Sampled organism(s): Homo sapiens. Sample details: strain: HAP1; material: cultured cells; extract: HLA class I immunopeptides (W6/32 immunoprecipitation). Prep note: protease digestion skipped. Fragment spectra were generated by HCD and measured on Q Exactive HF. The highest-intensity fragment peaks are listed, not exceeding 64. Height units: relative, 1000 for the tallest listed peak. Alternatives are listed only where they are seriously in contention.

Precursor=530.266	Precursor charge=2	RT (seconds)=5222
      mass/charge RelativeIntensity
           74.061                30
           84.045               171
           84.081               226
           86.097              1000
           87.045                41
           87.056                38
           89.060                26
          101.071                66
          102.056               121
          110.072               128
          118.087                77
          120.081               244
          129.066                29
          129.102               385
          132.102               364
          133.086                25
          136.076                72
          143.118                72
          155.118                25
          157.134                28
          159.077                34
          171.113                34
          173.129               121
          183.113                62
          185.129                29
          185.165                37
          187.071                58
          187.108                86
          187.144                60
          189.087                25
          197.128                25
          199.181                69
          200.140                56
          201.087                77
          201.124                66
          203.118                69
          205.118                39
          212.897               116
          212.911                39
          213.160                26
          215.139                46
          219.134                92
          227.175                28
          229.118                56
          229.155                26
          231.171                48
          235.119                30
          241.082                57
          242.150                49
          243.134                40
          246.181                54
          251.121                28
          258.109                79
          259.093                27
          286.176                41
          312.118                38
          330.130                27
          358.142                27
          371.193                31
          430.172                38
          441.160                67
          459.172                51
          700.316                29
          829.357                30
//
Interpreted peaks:
132.102  y1 +L
231.171  y2 +V
259.093  b2 +EE
330.130  b3 +A
459.172  b4 +E
700.316  b6 +IQ
829.357  b7 +E
213.160  y2-H2O
241.082  b2-H2O
312.118  b3-H2O
441.160  b4-H2O
102.056  a1
371.193  EIQ internal
84.045  E-H2O immonium
86.097  L/I immonium
101.071  Q immonium
Proposed peptide: EEAEIQEVL
P(correct): 99%
Chemical formula: C45H74N10O19; Explained intensity: 40%; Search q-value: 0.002; Species: Homo sapiens